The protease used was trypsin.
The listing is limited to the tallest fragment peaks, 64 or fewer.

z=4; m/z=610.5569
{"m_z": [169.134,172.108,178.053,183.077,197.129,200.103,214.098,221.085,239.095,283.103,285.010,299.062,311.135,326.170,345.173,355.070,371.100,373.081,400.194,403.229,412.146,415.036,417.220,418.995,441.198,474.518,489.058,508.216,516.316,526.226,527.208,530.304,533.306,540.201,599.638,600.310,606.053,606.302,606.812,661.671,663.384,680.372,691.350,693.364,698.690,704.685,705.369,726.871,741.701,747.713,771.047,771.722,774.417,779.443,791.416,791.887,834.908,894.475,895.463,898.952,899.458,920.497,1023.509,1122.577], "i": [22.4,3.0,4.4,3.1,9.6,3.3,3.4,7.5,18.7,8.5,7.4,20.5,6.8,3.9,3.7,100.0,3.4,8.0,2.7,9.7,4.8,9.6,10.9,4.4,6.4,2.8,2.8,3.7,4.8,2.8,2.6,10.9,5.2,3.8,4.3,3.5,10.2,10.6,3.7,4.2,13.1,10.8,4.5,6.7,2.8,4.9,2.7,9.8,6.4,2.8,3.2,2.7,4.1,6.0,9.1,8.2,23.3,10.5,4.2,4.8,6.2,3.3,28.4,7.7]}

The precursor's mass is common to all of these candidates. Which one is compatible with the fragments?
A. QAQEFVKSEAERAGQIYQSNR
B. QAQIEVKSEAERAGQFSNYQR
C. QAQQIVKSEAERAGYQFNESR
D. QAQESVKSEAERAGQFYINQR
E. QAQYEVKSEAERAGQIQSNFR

QAQESVKSEAERAGQFYINQR (D).

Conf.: 0.99
Identified fragments: 417.22 is y3; 530.30 is y4; 693.36 is y5; 691.35 is y11^2; 726.87 is y12^2; 834.91 is y14^2; 898.95 is y15^2; 599.64 is y15^3; 661.67 is y17^3; 704.69 is y18^3; 771.05 is y20^3; 200.10 is b2; 400.19 is y3-NH3; 183.08 is b2-NH3; 311.14 is b3-NH3; 526.23 is b5-H2O; 527.21 is b5-NH3; 172.11 is a2; 606.05 is precursor-H2O^4; 606.30 is precursor-NH3^4; 345.17 is int(KSE); 899.46 is y15^2 13C